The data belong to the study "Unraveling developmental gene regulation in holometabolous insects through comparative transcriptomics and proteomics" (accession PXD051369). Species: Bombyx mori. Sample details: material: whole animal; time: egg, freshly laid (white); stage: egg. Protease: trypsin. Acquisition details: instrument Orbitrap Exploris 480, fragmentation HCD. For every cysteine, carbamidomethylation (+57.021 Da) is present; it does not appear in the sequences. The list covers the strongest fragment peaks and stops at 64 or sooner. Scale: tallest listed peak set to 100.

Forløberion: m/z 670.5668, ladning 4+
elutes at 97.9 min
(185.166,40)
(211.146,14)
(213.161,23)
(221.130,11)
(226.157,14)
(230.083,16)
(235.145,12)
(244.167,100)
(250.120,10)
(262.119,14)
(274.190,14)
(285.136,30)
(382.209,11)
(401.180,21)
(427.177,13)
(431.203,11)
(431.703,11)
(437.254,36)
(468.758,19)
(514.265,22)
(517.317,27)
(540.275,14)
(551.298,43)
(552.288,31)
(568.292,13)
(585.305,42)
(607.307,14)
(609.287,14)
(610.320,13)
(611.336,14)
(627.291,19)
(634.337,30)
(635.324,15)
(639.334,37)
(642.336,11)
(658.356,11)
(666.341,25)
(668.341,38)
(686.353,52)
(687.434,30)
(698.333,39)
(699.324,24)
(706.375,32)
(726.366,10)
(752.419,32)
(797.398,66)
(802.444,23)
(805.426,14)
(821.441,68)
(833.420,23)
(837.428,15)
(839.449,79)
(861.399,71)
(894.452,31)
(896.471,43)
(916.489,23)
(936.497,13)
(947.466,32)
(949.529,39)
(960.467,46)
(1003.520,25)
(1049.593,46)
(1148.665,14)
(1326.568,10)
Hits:
1. RDELATFNYCGCGWPQHMLVPK [fairly confident]
Monoisotopic mass: 2678.2192 Da
Precursor mass error: +7.0 ppm
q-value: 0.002
Observed mass: 2678.238 Da
Peaks accounted for: 226.157 y2-18, 244.167 y2, 401.180 b3, 514.265 b4, 585.305 b5, 607.307 internal PQHML, 658.356 a6, 668.341 b6-18, 686.353 b6, 706.375 internal PQHMLV, 805.426 a7, 833.420 b7, 947.466 b8, 949.529 y8
Likely co-fragmented peptide: IVSMHALSPIVYM[Oxidation]NYVR, 3+, precursor 670.35. Ions: 213.161 b2, 274.190 y2, 437.254 y3, 551.298 y4, 568.292 b5, 639.334 b6, 698.333 y5, 752.419 b7, 839.449 b8, 861.399 y6, 936.497 b9, 960.467 y7, 1049.593 b10, 1148.665 b11